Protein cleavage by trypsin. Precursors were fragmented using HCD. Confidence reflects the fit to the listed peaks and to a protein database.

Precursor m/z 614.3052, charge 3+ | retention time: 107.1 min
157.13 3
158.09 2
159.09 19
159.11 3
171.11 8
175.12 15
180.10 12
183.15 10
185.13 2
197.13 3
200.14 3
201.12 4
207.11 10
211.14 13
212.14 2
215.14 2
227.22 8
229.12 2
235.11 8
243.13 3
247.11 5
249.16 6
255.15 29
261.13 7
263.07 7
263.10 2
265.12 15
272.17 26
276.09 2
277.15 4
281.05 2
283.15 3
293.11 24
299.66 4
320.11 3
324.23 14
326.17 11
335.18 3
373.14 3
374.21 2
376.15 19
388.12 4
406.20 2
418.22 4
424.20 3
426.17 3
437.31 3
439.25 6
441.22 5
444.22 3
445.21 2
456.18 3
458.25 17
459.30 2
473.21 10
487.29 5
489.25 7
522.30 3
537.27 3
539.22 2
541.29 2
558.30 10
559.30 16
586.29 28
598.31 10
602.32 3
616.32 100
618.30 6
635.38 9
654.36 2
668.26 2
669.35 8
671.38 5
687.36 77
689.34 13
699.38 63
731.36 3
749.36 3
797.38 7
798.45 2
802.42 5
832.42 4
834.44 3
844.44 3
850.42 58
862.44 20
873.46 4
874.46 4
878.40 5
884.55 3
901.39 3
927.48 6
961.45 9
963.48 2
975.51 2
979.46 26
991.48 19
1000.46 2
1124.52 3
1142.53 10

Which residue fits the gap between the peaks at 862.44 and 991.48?
The difference is 129.04, which corresponds to glutamate (E), residue mass 129.04.

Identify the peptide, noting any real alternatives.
{"LM(ox)DPLLYEYAGTWPR": 0.99}

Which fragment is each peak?
  158.09 y1-NH3
  159.09 Imm-W
  175.12 y1
  183.15 int PL-CO
  197.13 b2-CH4SO
  207.11 int YA-CO
  211.14 int PL
  235.11 int YA
  249.16 int LY-CO
  255.15 y2-NH3
  261.13 b2
  263.07 int M(ox)D
  265.12 int YE-CO
  272.17 y2
  277.15 int LY
  293.11 int YE
  299.66 y5-H2O++
  324.23 int PLL
  326.17 int DPL
  335.18 y6-H2O++
  376.15 b3
  406.20 int LYE
  439.25 int DPLL
  441.22 y3-NH3
  445.21 a4
  456.18 int YEY
  458.25 y3
  473.21 b4
  487.29 int PLLY
  489.25 y12+++
  522.30 b5-CH4SO
  541.29 y4-H2O
  558.30 a5
  559.30 y4
  586.29 b5
  598.31 y5-H2O
  616.32 y5
  635.38 b6-CH4SO
  669.35 y6-H2O
  671.38 a6
  687.36 y6
  699.38 b6
  798.45 b7-CH4SO
  832.42 y7-H2O
  834.44 a7
  850.42 y7
  862.44 b7
  927.48 b8-CH4SO
  961.45 y8-H2O
  979.46 y8
  991.48 b8
  1124.52 y9-H2O
  1142.53 y9